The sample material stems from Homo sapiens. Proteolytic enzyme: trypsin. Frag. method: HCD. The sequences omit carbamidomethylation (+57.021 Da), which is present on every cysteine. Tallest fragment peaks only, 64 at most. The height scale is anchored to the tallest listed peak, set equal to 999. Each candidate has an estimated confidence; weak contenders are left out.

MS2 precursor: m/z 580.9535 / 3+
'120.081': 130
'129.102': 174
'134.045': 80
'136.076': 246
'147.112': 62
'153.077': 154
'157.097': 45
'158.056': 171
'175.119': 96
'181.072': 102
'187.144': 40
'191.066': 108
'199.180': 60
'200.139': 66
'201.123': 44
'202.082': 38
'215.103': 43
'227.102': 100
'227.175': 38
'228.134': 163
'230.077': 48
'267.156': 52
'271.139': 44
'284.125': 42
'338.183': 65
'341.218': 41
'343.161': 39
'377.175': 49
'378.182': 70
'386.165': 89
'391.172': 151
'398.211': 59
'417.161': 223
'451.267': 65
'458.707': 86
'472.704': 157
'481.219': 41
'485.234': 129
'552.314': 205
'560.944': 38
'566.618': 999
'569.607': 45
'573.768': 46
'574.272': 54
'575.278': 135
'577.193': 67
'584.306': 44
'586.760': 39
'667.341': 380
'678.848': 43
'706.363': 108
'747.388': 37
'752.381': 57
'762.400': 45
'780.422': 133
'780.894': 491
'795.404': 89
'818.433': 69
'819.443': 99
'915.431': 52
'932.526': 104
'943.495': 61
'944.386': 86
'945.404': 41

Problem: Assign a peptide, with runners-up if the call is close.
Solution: [Carbamyl]-HGFRQEYLDTLYR (99%)

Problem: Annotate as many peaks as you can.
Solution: Imm-F = 120.081, Imm-Y = 136.076, a1 = 153.077, y1 = 175.119, b1 = 181.072, b4++ = 271.139, y2 = 338.183, b6-NH3++ = 391.172, y3 = 451.267, b7-NH3++ = 472.704, b7++ = 481.219, y4 = 552.314, parent-NH3+++ = 575.278, b9-NH3++ = 586.760, y5 = 667.341, y10++ = 678.848, y11++ = 752.381, y6 = 780.422, y12++ = 780.894, y7 = 943.495

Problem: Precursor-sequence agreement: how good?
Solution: From the calculated m/z, 580.9533, an error of +0.4 ppm follows.